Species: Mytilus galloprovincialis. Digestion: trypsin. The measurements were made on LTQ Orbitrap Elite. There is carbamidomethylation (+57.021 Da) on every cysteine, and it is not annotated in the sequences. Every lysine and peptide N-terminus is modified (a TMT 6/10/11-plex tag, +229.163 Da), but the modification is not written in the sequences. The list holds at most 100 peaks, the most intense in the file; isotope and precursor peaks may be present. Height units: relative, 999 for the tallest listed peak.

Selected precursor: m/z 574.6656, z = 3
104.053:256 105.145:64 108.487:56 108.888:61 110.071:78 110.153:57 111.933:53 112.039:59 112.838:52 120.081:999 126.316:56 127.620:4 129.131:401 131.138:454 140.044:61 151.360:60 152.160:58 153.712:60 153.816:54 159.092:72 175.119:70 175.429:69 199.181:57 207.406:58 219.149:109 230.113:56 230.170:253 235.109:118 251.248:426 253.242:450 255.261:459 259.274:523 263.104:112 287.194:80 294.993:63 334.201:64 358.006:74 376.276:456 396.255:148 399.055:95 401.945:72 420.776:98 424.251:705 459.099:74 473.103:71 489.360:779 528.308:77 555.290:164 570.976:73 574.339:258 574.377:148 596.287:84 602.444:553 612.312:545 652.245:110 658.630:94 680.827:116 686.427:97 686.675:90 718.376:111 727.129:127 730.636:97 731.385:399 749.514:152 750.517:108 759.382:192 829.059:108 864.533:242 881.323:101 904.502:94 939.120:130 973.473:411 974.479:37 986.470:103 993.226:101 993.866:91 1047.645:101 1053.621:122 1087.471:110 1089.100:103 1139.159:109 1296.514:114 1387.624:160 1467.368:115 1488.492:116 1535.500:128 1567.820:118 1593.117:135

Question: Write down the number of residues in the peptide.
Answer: It has 11 residues.

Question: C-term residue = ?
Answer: Lysine (K)

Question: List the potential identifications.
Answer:
1. GHMGFVDFLLK (0.99)

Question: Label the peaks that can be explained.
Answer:
  104.053 immonium M
  110.071 immonium H
  120.081 immonium F
  129.131 reporter
  131.138 reporter
  230.170 cleaved tag
  235.109 DF-CO internal
  263.104 DF internal
  287.194 b1
  376.276 y1
  396.255 a2
  424.251 b2
  489.360 y2
  555.290 b3
  602.444 y3
  612.312 b4
  731.385 a5
  749.514 y4
  750.517 y4 isotope
  759.382 b5
  864.533 y5
  973.473 b7
  974.479 b7 isotope